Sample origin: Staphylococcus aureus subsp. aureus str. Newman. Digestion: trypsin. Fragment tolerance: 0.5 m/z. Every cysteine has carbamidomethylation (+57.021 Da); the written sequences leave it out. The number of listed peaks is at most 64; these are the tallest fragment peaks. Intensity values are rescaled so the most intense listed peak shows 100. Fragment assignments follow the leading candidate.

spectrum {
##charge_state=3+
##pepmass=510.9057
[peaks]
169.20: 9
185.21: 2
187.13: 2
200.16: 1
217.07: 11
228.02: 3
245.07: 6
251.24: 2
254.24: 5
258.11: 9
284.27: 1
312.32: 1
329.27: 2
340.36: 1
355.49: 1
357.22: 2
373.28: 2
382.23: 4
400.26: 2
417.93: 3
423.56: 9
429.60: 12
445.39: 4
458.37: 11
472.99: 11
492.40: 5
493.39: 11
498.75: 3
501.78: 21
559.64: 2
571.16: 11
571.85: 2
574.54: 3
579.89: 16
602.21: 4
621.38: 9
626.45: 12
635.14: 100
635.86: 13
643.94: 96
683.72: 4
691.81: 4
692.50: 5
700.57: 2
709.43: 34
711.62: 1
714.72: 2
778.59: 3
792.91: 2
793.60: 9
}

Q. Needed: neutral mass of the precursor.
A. From (m/z − 1.00728) × 3 we get 1529.695 Da.

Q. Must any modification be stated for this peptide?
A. Yes, this peptide has a heavy SILAC label on R12.

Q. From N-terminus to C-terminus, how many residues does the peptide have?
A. 12 residues long.

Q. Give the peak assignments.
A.
- y_10-18^2 or y_10-17^2, 635.14
- y_10^2, 643.94
- y_11^2, 709.43
- y_9^2, 579.89
- y_6^2 or y_10^3, 429.60
- a_2, 217.07
- y_7^2, 458.37
- b_2, 245.07
- y_3, 445.39
- y_1, 185.21

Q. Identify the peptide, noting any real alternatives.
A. LMQQDGFHEPYR[Label:13C(6)15N(4)]
Probability correct: 99%

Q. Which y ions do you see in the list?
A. y1, y3, y7, y9, y10 and y11.